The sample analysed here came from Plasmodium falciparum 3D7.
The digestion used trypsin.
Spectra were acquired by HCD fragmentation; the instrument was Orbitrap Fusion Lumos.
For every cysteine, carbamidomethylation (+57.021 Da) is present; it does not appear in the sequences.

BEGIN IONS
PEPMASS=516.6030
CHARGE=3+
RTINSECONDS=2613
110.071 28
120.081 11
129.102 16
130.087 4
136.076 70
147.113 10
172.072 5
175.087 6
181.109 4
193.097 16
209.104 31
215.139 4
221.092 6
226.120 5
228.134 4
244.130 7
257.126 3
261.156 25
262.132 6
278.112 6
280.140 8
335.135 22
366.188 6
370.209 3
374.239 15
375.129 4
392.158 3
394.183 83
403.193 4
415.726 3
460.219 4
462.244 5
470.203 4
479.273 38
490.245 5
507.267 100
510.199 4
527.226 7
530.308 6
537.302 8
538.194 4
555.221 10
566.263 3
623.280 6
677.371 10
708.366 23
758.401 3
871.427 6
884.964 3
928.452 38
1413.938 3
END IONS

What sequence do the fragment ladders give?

The precursor appears at m/z 516.6030 with charge 3+; its neutral mass is 1546.787 Da.

y ions: C-terminus first, starting mass water plus a proton (19.018):
y1 147.113: +128.095 = K
y2 261.156: +114.043 = N
y3 374.239: +113.083 = L/I
y4 537.302: +163.063 = Y
y6 708.366: +171.064 = a gap that fits G + N (order open)
y7 871.427: +163.061 = Y
y8 928.452: +57.025 = G
Subtracting the last y ion from MH+: 619.34 = an unread stretch

b ladder as read from the N-terminus, with a proton (1.007) as the base:
b2 209.104: +208.097 = a gap that fits A + H (order open)
b3 280.140: +71.036 = A
b4 394.183: +114.043 = N
b5 507.267: +113.084 = L/I
b7 677.371: +170.104 = a gap that fits A + V, or G + L/I (order open)

Given the precursor mass, the b ion at 507.267 and the y ion at 928.452 break bonds that are 113.08 apart: L/I

Partial sequence: (208.097 Da)ANLLGY(171.064 Da)YLNK. L = Leu or Ile.

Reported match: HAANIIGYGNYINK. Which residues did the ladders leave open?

208.097 Da is HA, whose residues add up to 208.096.
171.064 Da is GN, whose residues add up to 171.064.
Total: 1546.789 Da calculated, 1546.787 Da from the precursor.

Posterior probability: 99%
Peak assignments: 507.267 = b5; 394.183 = b4; 136.076 = imm Y; 928.452 = y8; 479.273 = a5; 209.104 = b2; 110.071 = imm H; 261.156 = y2; 708.366 = y6; 335.135 = internal YGN; 193.097 = internal GY-CO; 129.102 = y1-H2O; 374.239 = y3; 677.371 = b7; 147.113 = y1; 280.140 = b3; 537.302 = y4; 244.130 = y2-NH3; 278.112 = internal NY; 221.092 = internal GY; 262.132 = b3-H2O; 871.427 = y7; 366.188 = a4; 172.072 = internal GN; 490.245 = b5-NH3; 181.109 = a2; 228.134 = internal NI; 130.087 = y1-NH3; 370.209 = internal AANI; 257.126 = internal AAN; 392.158 = internal GYGN